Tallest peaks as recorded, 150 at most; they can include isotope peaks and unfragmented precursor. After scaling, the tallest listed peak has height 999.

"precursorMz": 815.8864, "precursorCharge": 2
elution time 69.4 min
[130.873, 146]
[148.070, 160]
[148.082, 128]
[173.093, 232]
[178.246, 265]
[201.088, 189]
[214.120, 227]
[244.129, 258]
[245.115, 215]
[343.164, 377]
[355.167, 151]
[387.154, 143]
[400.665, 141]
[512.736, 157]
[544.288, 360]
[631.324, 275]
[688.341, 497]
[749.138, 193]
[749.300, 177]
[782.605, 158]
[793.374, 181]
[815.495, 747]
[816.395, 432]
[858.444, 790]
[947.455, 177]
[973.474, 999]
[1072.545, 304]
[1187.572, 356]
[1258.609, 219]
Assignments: 544.288 = y5, 631.324 = y6 +S, 688.341 = y7 +G, 858.444 = y9 +GL, 973.474 = y10 +N[Deamidated], 1072.545 = y11 +V, 1187.572 = y12 +D, 1258.609 = y13 +A, 173.093 = b2 +TA, 244.129 = b3 +A, 355.167 = b4-H2O, 201.088 = AE internal, 343.164 = AAEA internal, 387.154 = AEAD internal
Candidate sequences: {"TAAEADVN[Deamidated]GLGSPSANR": "99%"}
PTMs: deamidation on N8; Chemical formula: C65H107N21O28; Monoisotopic mass: 1629.7594 Da; Error: -0.7 ppm; Bond coverage: 10 of 16; From protein: High mobility group protein hmg-12 (hmg-12, G5EDQ2); Organism: Caenorhabditis elegans

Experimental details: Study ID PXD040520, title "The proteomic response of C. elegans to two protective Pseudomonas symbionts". Origin (species): Caenorhabditis elegans. Conditions of this sample: material: whole body; genotype: wild type; treatment: Pseudomonas lurida MYb11; time: 12 h post L4 (young adult); medium: peptone-free medium plates. The enzyme used for digestion was trypsin. How were the spectra acquired? On Orbitrap Fusion Lumos, using HCD.